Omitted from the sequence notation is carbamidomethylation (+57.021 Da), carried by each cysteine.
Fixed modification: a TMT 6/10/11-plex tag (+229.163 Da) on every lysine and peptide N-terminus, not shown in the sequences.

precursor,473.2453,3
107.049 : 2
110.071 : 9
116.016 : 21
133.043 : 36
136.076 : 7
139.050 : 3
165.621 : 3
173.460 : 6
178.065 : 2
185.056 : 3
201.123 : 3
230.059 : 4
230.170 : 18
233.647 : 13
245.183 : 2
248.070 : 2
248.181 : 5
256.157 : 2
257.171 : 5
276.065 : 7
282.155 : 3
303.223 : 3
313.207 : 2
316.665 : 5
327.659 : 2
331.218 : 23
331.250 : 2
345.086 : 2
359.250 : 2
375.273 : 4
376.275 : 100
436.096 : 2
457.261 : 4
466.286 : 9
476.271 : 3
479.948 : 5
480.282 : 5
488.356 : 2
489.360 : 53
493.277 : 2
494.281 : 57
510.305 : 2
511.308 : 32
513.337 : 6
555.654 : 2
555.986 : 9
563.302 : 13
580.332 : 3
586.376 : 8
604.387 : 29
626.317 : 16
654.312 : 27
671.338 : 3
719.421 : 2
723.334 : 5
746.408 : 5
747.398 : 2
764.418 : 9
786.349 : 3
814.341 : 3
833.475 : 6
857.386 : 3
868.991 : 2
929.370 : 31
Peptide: TYCCDLK (confidence 99%)
Modifications: only the fixed ones
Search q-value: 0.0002
Protein match: Mitochondrial carrier homolog 2 (MTCH2, Q9Y6C9)
Protein positions: 294-300
Taxon: Homo sapiens
Measured neutral mass: 1416.714 Da
Order not fixed by the main ion series: none
Marked peaks: 133.043 = immonium C(cam), 136.076 = immonium Y, 230.170 = cleaved tag, 245.183 = y2²⁺, 248.070 = internal CD-CO, 276.065 = internal CD, 303.223 = a1, 331.218 = b1, 359.250 = y1-NH3, 376.275 = y1, 436.096 = internal CCD, 466.286 = a2, 476.271 = b2-H2O, 489.360 = y2, 494.281 = b2, 586.376 = y3-H2O, 604.387 = y3, 626.317 = a3, 654.312 = b3, 746.408 = y4-H2O, 747.398 = y4-NH3, 764.418 = y4, 786.349 = a4, 814.341 = b4, 929.370 = b5

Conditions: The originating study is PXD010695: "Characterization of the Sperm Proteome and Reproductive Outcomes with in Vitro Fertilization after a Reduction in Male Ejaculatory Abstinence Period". Taxon: Homo sapiens. Experimental condition: material: sperm from semen; clinical group: normal. Proteolysis was carried out with trypsin. Mass spectrometer Orbitrap Fusion, fragmentation HCD.